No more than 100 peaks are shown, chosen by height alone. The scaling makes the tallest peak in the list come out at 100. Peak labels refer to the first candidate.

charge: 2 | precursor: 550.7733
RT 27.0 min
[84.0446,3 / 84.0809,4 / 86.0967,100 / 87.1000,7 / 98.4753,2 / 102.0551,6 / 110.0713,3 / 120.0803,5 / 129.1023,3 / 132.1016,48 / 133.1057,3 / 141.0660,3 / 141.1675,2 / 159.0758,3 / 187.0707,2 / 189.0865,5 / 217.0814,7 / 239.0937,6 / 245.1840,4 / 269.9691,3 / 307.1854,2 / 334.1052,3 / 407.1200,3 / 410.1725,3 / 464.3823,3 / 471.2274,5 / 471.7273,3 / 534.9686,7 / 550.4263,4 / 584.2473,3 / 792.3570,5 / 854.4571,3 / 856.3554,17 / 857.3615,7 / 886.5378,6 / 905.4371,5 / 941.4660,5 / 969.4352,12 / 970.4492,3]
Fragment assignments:
y1 +L 132.10
y2 +L 245.18
b2 +GE 187.07
b3 +M[+15.9949] 334.11
b5 +LH 584.25
b9 856.36
b10 +L 969.44
b9-CH4SO 792.36
b10-CH4SO 905.44
a2 159.08
immonium E-H2O 84.04
immonium L/I 86.10
immonium E 102.06
immonium H 110.07
immonium L/I isotope 87.10
y1 isotope 133.11
b9 isotope 857.36
Match: GEM[+15.9949]LHGTGGLL (confident, 99%)
Chemical formula: C46H77N13O16S | Theoretical neutral mass: 1099.5332 Da | Error: -1.0 ppm | Source protein: Folate receptor beta (FOLR2, P14207)

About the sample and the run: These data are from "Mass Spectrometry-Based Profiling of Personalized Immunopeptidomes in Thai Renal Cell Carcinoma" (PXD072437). The sample material stems from Homo sapiens. Experimental condition: material: kidney tumour tissue; clinical group: renal cell carcinoma; extract: HLA class I immunopeptides (W6/32 immunoprecipitation); fraction: 4. The peptides were measured without protease digestion. Recorded on Q Exactive HF.